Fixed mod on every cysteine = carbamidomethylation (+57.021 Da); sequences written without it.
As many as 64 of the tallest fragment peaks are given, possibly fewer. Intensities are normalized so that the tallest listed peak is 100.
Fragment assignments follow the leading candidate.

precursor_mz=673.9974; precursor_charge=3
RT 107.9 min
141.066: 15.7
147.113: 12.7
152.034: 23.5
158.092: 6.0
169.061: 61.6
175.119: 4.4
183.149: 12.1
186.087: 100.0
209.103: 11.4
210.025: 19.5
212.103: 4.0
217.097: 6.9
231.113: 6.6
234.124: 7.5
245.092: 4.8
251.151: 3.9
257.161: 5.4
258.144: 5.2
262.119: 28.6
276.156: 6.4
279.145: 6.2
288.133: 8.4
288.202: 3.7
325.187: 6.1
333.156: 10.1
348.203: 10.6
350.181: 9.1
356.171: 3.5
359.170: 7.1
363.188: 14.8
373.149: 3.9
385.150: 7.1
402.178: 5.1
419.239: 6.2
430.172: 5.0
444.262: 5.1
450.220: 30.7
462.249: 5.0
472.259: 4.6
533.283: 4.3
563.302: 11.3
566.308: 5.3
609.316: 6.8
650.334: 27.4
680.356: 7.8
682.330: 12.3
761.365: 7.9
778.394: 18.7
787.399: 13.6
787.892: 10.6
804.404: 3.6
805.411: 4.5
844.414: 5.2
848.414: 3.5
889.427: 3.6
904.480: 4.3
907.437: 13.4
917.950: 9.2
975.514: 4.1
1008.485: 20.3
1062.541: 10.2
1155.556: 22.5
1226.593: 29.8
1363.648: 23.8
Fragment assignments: 147.113 is y1, 276.156 is y2, 363.188 is y3, 450.220 is y4, 563.302 is y5, 650.334 is y6, 778.394 is y7, 907.437 is y8, 1008.485 is y9, 1155.556 is y10, 1226.593 is y11, 1363.648 is y12, 682.330 is y12 2+, 787.399 is y14 2+, 844.414 is y15 2+, 917.950 is y16 2+, 186.087 is b2, 333.156 is b3, 258.144 is y2-H2O, 217.097 is y4-NH3 2+, 761.365 is y7-NH3, 889.427 is y8-H2O, 169.061 is b2-NH3, 430.172 is b4-NH3, 158.092 is a2, 209.103 is int HA, 212.103 is int NP, 234.124 is int FN-CO, 251.151 is int IH, 262.119 is int FN, 325.187 is int NPI, 348.203 is int PIH, 356.171 is int HAF, 359.170 is int FNP, 419.239 is int PIHA, 462.249 is int NPIH, 472.259 is int FNPI, 566.308 is int PIHAF
Peptide: GQFNPIHAFTEQSISSEK
Conf.: very strong
Other possibilities: none in contention
Chemical formula: C89H134N24O30
Theoretical neutral mass: 2018.9698 Da
Share of listed intensity explained: 74%
Cleavages seen: 15 of 17
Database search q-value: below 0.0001
Protein's organism: Leishmania tarentolae
Precursor neutral mass: 2018.970 Da
Order taken from the database: G1-Q2, P5-I6

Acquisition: The study covers Leishmania tarentolae and Trypanosoma cruzi cruzi. The peptides result from digestion with trypsin. Acquired on Q Exactive.